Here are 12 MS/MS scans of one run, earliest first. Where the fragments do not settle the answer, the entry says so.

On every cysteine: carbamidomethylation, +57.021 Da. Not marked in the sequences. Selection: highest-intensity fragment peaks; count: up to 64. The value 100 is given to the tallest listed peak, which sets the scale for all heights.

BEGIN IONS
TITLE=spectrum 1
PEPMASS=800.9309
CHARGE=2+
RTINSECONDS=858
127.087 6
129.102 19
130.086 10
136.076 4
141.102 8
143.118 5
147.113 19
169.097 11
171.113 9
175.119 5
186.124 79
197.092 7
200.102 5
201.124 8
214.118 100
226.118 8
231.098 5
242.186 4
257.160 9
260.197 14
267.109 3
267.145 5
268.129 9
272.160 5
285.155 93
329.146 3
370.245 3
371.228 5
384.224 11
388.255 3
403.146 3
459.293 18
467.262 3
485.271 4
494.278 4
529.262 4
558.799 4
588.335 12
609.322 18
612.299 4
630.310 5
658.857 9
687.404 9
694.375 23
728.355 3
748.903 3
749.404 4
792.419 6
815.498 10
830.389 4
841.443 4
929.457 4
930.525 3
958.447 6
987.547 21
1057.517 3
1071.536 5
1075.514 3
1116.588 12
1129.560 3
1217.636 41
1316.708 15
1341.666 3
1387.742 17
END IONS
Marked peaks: y1 +K = 147.11; y2 +L = 260.20; y3 +Q = 388.26; y4 +A = 459.29; y5 +E = 588.34; y6 +V = 687.40; y7 +K = 815.50; y8 +D = 930.53; y9 +G = 987.55; y9 2+ = 494.28; y10 +E = 1116.59; y10 2+ = 558.80; y11 +T = 1217.64; y11 2+ = 609.32; y12 +V = 1316.71; y12 2+ = 658.86; y13 +A = 1387.74; y13 2+ = 694.38; b2 +NV = 214.12; b3 +A = 285.16; b4 +V = 384.22; b5 +T = 485.27; b13 = 1341.67; y1-H2O = 129.10; y1-NH3 = 130.09; y2-H2O = 242.19; y3-H2O = 370.25; y3-NH3 = 371.23; b2-NH3 = 197.09; b3-H2O = 267.15; b3-NH3 = 268.13; b5-H2O = 467.26; a2 = 186.12; a3 = 257.16; precursor-NH3 2+ = 792.42; int(VA-CO) = 143.12; int(VA) = 171.11; int(AQ) = 200.10; int(VT) = 201.12; int(TE) = 231.10; int(AVT) = 272.16; int(EAQ) = 329.15; int(TEGD) = 403.15
Best hit: NVAVTEGDKVEAQLK (confidence 0.75) / NVAVTEGDKVEAQIK (confidence 0.25)
Neutral mass: 1599.847 Da

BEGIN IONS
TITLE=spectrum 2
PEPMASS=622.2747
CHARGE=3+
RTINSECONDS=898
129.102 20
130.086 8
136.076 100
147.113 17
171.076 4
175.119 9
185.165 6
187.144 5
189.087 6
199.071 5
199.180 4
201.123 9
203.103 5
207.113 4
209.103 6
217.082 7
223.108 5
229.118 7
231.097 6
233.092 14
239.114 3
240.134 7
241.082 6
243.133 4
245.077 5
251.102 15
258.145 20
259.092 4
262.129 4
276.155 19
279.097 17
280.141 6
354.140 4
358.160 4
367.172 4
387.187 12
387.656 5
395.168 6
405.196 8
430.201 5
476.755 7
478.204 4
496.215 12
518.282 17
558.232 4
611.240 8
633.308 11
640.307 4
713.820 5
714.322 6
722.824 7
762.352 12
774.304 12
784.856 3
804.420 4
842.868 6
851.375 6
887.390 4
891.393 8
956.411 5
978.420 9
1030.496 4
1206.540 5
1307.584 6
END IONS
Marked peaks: y1 +K = 147.11; y2 +E = 276.16; y3 +E = 405.20; y3 2+ = 203.10; y4 +L = 518.28; y5 +D = 633.31; y6 +E = 762.35; y7 +E = 891.39; y8 +S = 978.42; y10 +DL = 1206.54; y11 +T = 1307.58; y12 2+ +H = 722.82; y15 2+ +DAA = 851.38; b2 +YD = 279.10; b5 +AAH = 558.23; b7 +TD = 774.30; b7 2+ = 387.66; b8 +L = 887.39; y1-H2O = 129.10; y1-NH3 = 130.09; y2-H2O = 258.15; y3-H2O = 387.19; y12-H2O 2+ = 713.82; y14-H2O 2+ = 784.86; y15-NH3 2+ = 842.87; b9-H2O = 956.41; a2 = 251.10; int(TD-CO) = 189.09; int(TD-H2O) = 199.07; int(LS) = 201.12; int(AH) = 209.10; int(TD) = 217.08; int(DL) = 229.12; int(EE-CO) = 231.10; int(HT) = 239.11; int(EE-H2O) = 241.08; int(LE) = 243.13; int(ED) = 245.08; int(EE) = 259.09; int(AAH) = 280.14; int(HTD) = 354.14; int(EDL) = 358.16; int(DAAH) = 395.17; Y immonium = 136.08; y12-H2O 2+ M+1 = 714.32
Best hit: YDAAHTDLSEEDLEEK (confidence 0.99)
Modified residues: none
Calculated monoisotopic mass: 1863.8010 Da
Bonds covered: 14 of 15
Neutral mass: 1863.802 Da

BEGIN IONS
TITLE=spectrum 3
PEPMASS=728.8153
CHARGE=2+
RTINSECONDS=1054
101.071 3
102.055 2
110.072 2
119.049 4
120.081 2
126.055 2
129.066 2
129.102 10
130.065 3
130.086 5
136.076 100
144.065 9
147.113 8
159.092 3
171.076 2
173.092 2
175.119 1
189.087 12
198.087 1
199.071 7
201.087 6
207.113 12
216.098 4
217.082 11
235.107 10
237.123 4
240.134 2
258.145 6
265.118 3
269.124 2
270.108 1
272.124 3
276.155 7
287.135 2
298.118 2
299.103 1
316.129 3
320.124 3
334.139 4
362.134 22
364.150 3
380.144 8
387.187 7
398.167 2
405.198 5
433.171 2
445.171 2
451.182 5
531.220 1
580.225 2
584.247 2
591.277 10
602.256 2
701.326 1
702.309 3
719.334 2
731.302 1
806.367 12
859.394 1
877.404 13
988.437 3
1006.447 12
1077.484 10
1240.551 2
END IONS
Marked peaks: y1 +K = 147.11; y2 +E = 276.16; y3 +E = 405.20; y4 +W = 591.28; y5 +Q = 719.33; y6 +S = 806.37; y7 +A = 877.40; y8 +E = 1006.45; y9 +A = 1077.48; y10 +Y = 1240.55; b2 +DT = 217.08; b3 +Y = 380.14; b4 +A = 451.18; b5 +E = 580.23; y1-H2O = 129.10; y1-NH3 = 130.09; y2-H2O = 258.15; y3-H2O = 387.19; y5-H2O = 701.33; y5-NH3 = 702.31; y7-H2O = 859.39; y8-H2O = 988.44; b2-H2O = 199.07; b3-H2O = 362.13; b4-H2O = 433.17; a2 = 189.09; int(AE-CO) = 173.09; int(SQ-H2O) = 198.09; int(AE) = 201.09; int(YA-CO) = 207.11; int(SQ) = 216.10; int(YA) = 235.11; int(TY-CO) = 237.12; int(TY) = 265.12; int(ASQ-H2O) = 269.12; int(AEA) = 272.12; int(ASQ) = 287.14; int(WE-H2O) = 298.12; int(WE) = 316.13; int(YAE) = 364.15; int(WEE) = 445.17; int(SQWE) = 531.22; Q immonium = 101.07; E immonium = 102.06; Y immonium = 136.08; W immonium = 159.09
Best hit: DTYAEASQWEEK (confidence 0.99)
Modified residues: none
Calculated monoisotopic mass: 1455.6154 Da
Bonds covered: 10 of 11
Neutral mass: 1455.616 Da

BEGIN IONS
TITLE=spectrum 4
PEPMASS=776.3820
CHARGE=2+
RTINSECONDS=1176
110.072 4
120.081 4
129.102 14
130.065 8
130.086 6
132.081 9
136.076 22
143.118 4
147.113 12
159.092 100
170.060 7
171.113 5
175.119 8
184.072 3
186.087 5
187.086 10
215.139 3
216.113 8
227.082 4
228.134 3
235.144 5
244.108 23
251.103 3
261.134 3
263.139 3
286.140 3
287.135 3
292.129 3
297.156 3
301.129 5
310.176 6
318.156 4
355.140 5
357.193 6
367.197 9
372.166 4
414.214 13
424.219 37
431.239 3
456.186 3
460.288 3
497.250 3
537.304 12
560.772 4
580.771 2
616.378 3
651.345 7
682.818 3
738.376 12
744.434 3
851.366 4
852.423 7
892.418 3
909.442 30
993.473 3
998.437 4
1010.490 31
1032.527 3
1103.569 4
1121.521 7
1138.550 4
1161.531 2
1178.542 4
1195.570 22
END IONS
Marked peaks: y1 +K = 147.11; y2 +Y = 310.18; y3 +G = 367.20; y4 +G = 424.22; y5 +I = 537.30; y6 +N = 651.35; y7 +S = 738.38; y8 +N = 852.42; y9 +G = 909.44; y10 +T = 1010.49; y11 +Q = 1138.55; y12 +G = 1195.57; b2 +LG = 171.11; b3 +W = 357.19; b4 +G = 414.21; y1-H2O = 129.10; y1-NH3 = 130.09; y9-NH3 = 892.42; y11-NH3 = 1121.52; y11-H2O 2+ = 560.77; y12-NH3 = 1178.54; y13-NH3 2+ = 682.82; b10-NH3 = 998.44; a2 = 143.12; int(GQ) = 186.09; int(GW-CO) = 216.11; int(NI) = 228.13; int(GW) = 244.11; int(GQT) = 287.14; int(GWG) = 301.13; int(WGQ) = 372.17; Y immonium = 136.08; W immonium = 159.09
Best hit: LGWGQTGNSNIGGYK (confidence 0.50) / IGWGQTGNSNIGGYK (confidence 0.50)
Neutral mass: 1550.749 Da

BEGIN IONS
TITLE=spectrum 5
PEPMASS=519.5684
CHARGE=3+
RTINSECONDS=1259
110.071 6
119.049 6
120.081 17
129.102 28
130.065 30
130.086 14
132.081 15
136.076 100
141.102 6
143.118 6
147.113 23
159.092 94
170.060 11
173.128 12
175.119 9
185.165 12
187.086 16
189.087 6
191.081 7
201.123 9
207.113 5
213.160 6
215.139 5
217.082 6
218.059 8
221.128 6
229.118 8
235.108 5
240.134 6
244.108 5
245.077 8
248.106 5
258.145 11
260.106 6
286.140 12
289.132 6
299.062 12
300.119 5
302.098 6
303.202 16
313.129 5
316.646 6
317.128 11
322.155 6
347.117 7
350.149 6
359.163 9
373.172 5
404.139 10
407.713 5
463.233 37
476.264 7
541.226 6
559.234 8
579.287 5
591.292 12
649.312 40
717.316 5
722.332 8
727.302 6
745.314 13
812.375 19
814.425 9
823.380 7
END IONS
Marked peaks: y1 +K = 147.11; y3 +GV = 303.20; y4 +C = 463.23; y5 +W = 649.31; y6 +Y = 812.38; b2 +KE = 258.15; b3 +D = 373.17; b3 2+ = 187.09; b5 +EG = 559.23; b6 +W = 745.31; y1-H2O = 129.10; y1-NH3 = 130.09; y5-NH3 2+ = 316.65; b2-H2O = 240.13; b5-H2O = 541.23; b6-H2O = 727.30; a6 = 717.32; int(ED-CO) = 217.08; int(CG) = 218.06; int(GW) = 244.11; int(ED) = 245.08; int(DEG) = 302.10; int(CGV) = 317.13; int(WY-CO) = 322.16; int(WC) = 347.12; int(WY) = 350.15; int(WCG) = 404.14; Y immonium = 136.08; W immonium = 159.09
Best hit: KEDEGWYWCGVK (confidence 0.99)
Modified residues: only the fixed ones
Calculated monoisotopic mass: 1555.6766 Da
Bonds covered: 8 of 11
Neutral mass: 1555.683 Da

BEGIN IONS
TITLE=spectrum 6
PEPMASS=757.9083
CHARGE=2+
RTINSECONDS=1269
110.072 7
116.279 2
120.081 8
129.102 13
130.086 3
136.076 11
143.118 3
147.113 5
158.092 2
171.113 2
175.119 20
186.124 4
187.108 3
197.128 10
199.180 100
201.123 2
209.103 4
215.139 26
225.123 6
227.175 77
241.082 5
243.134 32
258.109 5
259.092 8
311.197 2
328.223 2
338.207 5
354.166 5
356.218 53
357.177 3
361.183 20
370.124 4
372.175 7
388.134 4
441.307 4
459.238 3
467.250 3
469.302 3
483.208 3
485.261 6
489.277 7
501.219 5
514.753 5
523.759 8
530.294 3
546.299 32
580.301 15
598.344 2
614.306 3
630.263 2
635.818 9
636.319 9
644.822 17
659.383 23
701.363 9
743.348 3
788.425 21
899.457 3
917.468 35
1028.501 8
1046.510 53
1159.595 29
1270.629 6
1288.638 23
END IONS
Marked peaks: y1 +R = 175.12; y3 +GE = 361.18; y4 +K = 489.28; y5 +G = 546.30; y6 +L = 659.38; y7 +E = 788.43; y8 +E = 917.47; y8 2+ = 459.24; y9 +E = 1046.51; y9 2+ = 523.76; y10 +I = 1159.60; y10 2+ = 580.30; y11 +E = 1288.64; y11 2+ = 644.82; y12 2+ +L = 701.36; b2 +LL = 227.18; b3 +E = 356.22; b4 +I = 469.30; b5 +E = 598.34; y1-NH3 = 158.09; y8-H2O = 899.46; y9-H2O = 1028.50; y9-H2O 2+ = 514.75; y11-H2O = 1270.63; y11-H2O 2+ = 635.82; b3-H2O = 338.21; a2 = 199.18; a3 = 328.22; a4 = 441.31; int(LG-CO) = 143.12; int(LG) = 171.11; int(GK) = 186.12; int(LE-CO) = 215.14; int(LE-H2O) = 225.12; int(EE-H2O) = 241.08; int(LE) = 243.13; int(EE) = 259.09; int(EIE-H2O) = 354.17; int(EEE-H2O) = 370.12; int(EIE) = 372.18; int(EEE) = 388.13; int(LEIE) = 485.26; int(EIEE) = 501.22; y11-H2O 2+ M+1 = 636.32
Best hit: LLEIEEELGKGER (confidence 0.99)
Modified residues: none
Calculated monoisotopic mass: 1513.7988 Da
Bonds covered: 11 of 12
Neutral mass: 1513.802 Da

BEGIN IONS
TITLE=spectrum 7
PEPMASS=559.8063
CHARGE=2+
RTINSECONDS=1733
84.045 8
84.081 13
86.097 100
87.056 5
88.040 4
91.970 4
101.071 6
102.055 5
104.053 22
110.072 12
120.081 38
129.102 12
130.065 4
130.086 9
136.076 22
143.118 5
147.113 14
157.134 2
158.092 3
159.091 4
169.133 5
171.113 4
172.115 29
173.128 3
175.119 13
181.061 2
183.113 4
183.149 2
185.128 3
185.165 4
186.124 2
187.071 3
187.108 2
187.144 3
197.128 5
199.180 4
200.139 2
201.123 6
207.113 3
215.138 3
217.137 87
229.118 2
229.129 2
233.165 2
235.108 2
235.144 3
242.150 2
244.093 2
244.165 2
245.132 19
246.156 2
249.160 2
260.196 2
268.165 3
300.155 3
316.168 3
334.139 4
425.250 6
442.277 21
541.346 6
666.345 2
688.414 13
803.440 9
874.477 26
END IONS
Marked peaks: y1 +R = 175.12; y2 +A = 246.16; y4 +PV = 442.28; y5 +V = 541.35; y6 +F = 688.41; y7 +D = 803.44; y8 +A = 874.48; b2 +MI = 245.13; b3 +A = 316.17; y1-NH3 = 158.09; y2-NH3 = 229.13; y4-NH3 = 425.25; a2 = 217.14; int(VA-CO) = 143.12; int(IA-CO) = 157.13; int(VP-CO) = 169.13; int(VA) = 171.11; int(IA) = 185.13; int(AD) = 187.07; int(VP) = 197.13; int(PVA) = 268.17; int(IAD) = 300.16; int(ADF) = 334.14; L/I immonium = 86.10; D immonium = 88.04; M immonium = 104.05; F immonium = 120.08
Best hit: MIADFVPVAR (confidence 0.99)
Modified residues: none
Calculated monoisotopic mass: 1117.5954 Da
Bonds covered: 7 of 9
Neutral mass: 1117.598 Da

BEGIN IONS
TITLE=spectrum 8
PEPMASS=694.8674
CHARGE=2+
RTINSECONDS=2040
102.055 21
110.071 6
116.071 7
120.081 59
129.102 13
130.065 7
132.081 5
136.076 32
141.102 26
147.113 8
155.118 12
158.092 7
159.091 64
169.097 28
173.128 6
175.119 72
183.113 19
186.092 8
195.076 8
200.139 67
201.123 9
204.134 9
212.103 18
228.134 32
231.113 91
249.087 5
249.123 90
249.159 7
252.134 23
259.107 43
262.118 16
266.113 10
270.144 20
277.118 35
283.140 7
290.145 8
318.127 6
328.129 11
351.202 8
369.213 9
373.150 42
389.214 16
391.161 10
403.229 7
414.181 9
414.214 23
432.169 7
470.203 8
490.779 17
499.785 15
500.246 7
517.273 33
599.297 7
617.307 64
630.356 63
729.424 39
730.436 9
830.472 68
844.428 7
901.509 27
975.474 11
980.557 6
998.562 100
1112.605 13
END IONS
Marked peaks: y1 +R = 175.12; y2 +D = 290.15; y3 +L = 403.23; y4 +N = 517.27; y5 +I = 630.36; y6 +V = 729.42; y7 +T = 830.47; y8 +A = 901.51; y9 +P = 998.56; y9 2+ = 499.79; y10 +N = 1112.61; b2 +EF = 277.12; b3 +N = 391.16; y1-NH3 = 158.09; y4-NH3 = 500.25; y9-H2O = 980.56; y9-H2O 2+ = 490.78; b2-H2O = 259.11; b3-H2O = 373.15; b4-H2O = 470.20; a1 = 102.06; a2 = 249.12; int(PA-CO) = 141.10; int(PA) = 169.10; int(TV-CO) = 173.13; int(TV-H2O) = 183.11; int(IN-CO) = 200.14; int(TV) = 201.12; int(NP) = 212.10; int(IN) = 228.13; int(PAT-H2O) = 252.13; int(FN) = 262.12; int(PAT) = 270.14; int(NPA) = 283.14; int(PATV) = 369.21; F immonium = 120.08
Best hit: EFNPATVINLDR (confidence 0.90)
Modified residues: none
Calculated monoisotopic mass: 1387.7096 Da
Bonds covered: 10 of 11
Neutral mass: 1387.720 Da

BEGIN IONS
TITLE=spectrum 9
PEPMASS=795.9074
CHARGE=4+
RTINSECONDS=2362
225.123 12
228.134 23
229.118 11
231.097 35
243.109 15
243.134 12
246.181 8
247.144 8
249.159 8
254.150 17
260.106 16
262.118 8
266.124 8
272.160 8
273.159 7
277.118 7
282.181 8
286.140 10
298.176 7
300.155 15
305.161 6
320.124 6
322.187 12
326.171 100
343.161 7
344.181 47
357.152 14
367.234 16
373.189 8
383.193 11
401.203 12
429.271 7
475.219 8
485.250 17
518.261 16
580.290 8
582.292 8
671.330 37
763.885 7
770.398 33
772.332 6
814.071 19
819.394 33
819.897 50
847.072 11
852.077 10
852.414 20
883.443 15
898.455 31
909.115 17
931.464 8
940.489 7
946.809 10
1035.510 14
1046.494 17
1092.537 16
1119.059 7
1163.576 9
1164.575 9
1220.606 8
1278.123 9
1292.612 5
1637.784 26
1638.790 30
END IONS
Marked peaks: y2 +FR = 322.19; y3 +Y = 485.25; y4 +W = 671.33; y5 +V = 770.40; y6 +Q = 898.46; y7 +H = 1035.51; y7 2+ = 518.26; y8 +G = 1092.54; y9 +A = 1163.58; y9 2+ = 582.29; y10 +E = 1292.61; y13 +PTF = 1637.78; y13 2+ = 819.39; y14 2+ +K = 883.44; y21 3+ = 852.08; b3 +LTE = 344.18; y2-NH3 = 305.16; y15-NH3 2+ = 931.46; b3-H2O = 326.17; int(EI-H2O) = 225.12; int(QV) = 228.13; int(ID) = 229.12; int(TE) = 231.10; int(NQ) = 243.11; int(EI) = 243.13; int(FN) = 262.12; int(HQ) = 266.12; int(FE) = 277.12; int(GID) = 286.14; int(EIG) = 300.16; int(DGF) = 320.12; int(GIDG) = 343.16; int(NNQ) = 357.15; int(TEIG) = 401.20; int(PTFE) = 475.22; y13 2+ M+1 = 819.90; y21 3+ M+1 = 852.41; y9 M+1 = 1164.58; y13 M+1 = 1638.79
Best hit: LTEIGIDGFNNQLKPTFEAGHQVWYFR (confidence 0.99)
Modified residues: none
Calculated monoisotopic mass: 3179.5829 Da
Bonds covered: 13 of 26
Neutral mass: 3179.600 Da

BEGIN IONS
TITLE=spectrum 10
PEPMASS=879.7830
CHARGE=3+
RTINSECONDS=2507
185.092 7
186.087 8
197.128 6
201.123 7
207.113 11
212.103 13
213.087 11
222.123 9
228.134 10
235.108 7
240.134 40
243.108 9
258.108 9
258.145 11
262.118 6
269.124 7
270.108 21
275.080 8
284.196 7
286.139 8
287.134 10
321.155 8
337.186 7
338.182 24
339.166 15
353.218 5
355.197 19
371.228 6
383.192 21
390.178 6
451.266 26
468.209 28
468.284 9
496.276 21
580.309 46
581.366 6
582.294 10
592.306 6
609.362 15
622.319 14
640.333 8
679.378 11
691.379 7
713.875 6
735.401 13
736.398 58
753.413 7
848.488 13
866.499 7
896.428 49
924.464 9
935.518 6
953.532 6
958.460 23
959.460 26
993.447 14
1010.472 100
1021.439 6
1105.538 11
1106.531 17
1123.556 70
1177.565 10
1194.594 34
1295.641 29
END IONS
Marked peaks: y2 +YR = 338.18; y3 +L = 451.27; y4 +E = 580.31; y5 +V = 679.38; y6 +G = 736.40; y7 +C = 896.43; y8 +N = 1010.47; y9 +L = 1123.56; y10 +A = 1194.59; y11 +T = 1295.64; b2 +EK = 258.15; b3 +P = 355.20; b6 +DGI = 640.33; b7 +L = 753.41; b8 +L = 866.50; b9 +S = 953.53; y2-NH3 = 321.16; y8-NH3 = 993.45; y9-H2O = 1105.54; y9-NH3 = 1106.53; y10-NH3 = 1177.57; b2-H2O = 240.13; b3-H2O = 337.19; b6-H2O = 622.32; b7-H2O = 735.40; b8-H2O = 848.49; b9-H2O = 935.52; int(PD-CO) = 185.09; int(GQ) = 186.09; int(LS) = 201.12; int(SF-CO) = 207.11; int(PD) = 213.09; int(LN) = 228.13; int(SF) = 235.11; int(GGQ) = 243.11; int(FGG) = 262.12; int(GQT-H2O) = 269.12; int(PDG) = 270.11; int(NC) = 275.08; int(GIL) = 284.20; int(DGI) = 286.14; int(GQT) = 287.13; int(PDGI) = 383.19; int(FGGQ) = 390.18; int(PDGIL) = 496.28; int(PDGILL) = 609.36
Best hit: EKPDGILLSFGGQTALNCGVELYR (confidence 0.99)
Modified residues: only the fixed ones
Calculated monoisotopic mass: 2636.3268 Da
Bonds covered: 16 of 23
Neutral mass: 2636.327 Da

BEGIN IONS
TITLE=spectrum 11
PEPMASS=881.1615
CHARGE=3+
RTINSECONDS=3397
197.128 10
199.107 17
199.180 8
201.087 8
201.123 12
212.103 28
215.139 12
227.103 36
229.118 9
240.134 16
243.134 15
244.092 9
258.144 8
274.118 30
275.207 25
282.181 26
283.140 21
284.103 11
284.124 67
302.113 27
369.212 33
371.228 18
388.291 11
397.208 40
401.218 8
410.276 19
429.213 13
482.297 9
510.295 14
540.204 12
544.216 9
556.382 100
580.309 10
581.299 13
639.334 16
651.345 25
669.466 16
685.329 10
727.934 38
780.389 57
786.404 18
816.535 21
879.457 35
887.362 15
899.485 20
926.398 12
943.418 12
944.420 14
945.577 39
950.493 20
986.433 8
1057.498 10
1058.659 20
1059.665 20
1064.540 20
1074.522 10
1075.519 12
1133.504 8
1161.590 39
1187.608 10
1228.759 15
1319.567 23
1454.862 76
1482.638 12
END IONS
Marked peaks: y2 +KK = 275.21; y3 +I = 388.29; y5 +PA = 556.38; y6 +I = 669.47; y7 +F = 816.54; y8 +E = 945.58; y9 +I = 1058.66; y11 +GL = 1228.76; y13 +PE = 1454.86; y13 2+ = 727.93; b11 = 1074.52; b12 +I = 1187.61; b6-NH3 = 540.20; b10-H2O = 943.42; b11-NH3 = 1057.50; int(GTV-H2O) = 240.13; int(GTV) = 258.14; int(IPA) = 282.18; int(PEG) = 284.12; int(GTVL) = 371.23; int(IPEG) = 397.21; int(PAIK) = 410.28; int(PEGLI) = 510.30; int(PEGLIE) = 639.33; b10-H2O M+1 = 944.42; y9 M+1 = 1059.67; b11 M+1 = 1075.52
Best hit: AAEGNNFGTVLIPEGLIEFIPAIKK (confidence 0.90)
Modified residues: none
Calculated monoisotopic mass: 2640.4527 Da
Bonds covered: 10 of 24
Neutral mass: 2640.463 Da
Further peaks fit a co-eluting peptide: DWFSDVHVFGEYPNAVEAYIER (3+), giving b2 = 302.11; y4 = 580.31; y5 = 651.35; y6 = 780.39; y7 = 879.46; y8 = 950.49; b8 = 986.43; y9 = 1064.54; b9 = 1133.50; y10 = 1161.59; b11 = 1319.57; b12 = 1482.64

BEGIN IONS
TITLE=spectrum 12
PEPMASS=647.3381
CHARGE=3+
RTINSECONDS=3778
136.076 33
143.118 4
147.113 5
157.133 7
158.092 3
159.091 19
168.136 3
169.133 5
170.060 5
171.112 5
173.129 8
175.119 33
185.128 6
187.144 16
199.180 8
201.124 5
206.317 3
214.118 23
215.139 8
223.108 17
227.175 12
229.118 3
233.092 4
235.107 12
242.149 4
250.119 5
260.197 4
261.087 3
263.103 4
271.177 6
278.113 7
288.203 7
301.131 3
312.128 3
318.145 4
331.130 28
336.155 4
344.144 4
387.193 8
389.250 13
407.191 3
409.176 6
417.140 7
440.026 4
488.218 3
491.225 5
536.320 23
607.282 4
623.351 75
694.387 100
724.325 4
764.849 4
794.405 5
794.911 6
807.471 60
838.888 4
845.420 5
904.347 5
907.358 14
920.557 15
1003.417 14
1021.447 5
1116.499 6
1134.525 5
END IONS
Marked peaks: y1 +R = 175.12; y2 +I = 288.20; y3 +T = 389.25; y4 +F = 536.32; y5 +S = 623.35; y6 +A = 694.39; y7 +L = 807.47; y8 +L = 920.56; b2 +VN = 214.12; b4 +YN = 491.23; b7 +WDD = 907.36; y1-NH3 = 158.09; y2-NH3 = 271.18; b8-NH3 = 1003.42; b9-NH3 = 1116.50; int(LA-CO) = 157.13; int(LA) = 185.13; int(TI-CO) = 187.14; int(LL-CO) = 199.18; int(DL-CO) = 201.12; int(TI) = 215.14; int(LL) = 227.18; int(DL) = 229.12; int(SF) = 235.11; int(NY-CO) = 250.12; int(NY) = 278.11; int(NW) = 301.13; int(SFT-H2O) = 318.15; int(SFT) = 336.16; int(DDL) = 344.14; int(ASFT) = 407.19; int(WDD) = 417.14; Y immonium = 136.08; W immonium = 159.09
Best hit: VNYNWDDLLLASFTIR (confidence 0.99)
Modified residues: none
Calculated monoisotopic mass: 1938.9840 Da
Bonds covered: 11 of 15
Neutral mass: 1938.992 Da

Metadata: The proteins underwent trypsin digestion. Mass spectrometer Q Exactive, fragmentation HCD.